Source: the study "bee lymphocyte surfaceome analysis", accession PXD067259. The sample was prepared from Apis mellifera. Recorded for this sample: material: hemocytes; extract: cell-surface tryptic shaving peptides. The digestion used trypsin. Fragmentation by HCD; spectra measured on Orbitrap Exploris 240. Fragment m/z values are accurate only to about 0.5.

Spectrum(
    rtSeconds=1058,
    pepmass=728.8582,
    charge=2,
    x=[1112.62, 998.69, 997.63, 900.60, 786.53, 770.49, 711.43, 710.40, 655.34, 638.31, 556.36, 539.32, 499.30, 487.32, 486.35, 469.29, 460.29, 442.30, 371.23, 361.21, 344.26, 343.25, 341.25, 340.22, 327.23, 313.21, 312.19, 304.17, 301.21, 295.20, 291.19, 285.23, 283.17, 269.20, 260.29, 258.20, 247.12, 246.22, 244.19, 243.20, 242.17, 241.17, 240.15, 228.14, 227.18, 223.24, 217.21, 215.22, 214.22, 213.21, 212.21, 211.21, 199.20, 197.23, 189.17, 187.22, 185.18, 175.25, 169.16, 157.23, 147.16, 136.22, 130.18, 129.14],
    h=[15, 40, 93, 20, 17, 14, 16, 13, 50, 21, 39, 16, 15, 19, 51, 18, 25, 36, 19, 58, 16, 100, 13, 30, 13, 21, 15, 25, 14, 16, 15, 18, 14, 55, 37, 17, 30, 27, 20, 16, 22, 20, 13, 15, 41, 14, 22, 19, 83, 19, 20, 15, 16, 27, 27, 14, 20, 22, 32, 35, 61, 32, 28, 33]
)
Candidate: VGGMDPNTENVPVK
How sure: confident, 99%
PTMs: none
Precursor error: -0.6 ppm
Explained intensity: 38%
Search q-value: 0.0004
Protein match: Plexin-A4 (LOC410785, A0A7M7H236)
Protein positions: 1541-1554
Cleavage: one end was not made by the enzyme
What each peak is:
343.25: y3
997.63: y9
214.22: b3
147.16: y1
998.69: y9 isotope
556.36: y5
442.30: y4
157.23: b2
129.14: a2
246.22: y2
460.29: b5
900.60: y8
786.53: y7
539.32: b6-18 or y5-17
499.30: y9^2
1112.62: y10
327.23: b4-18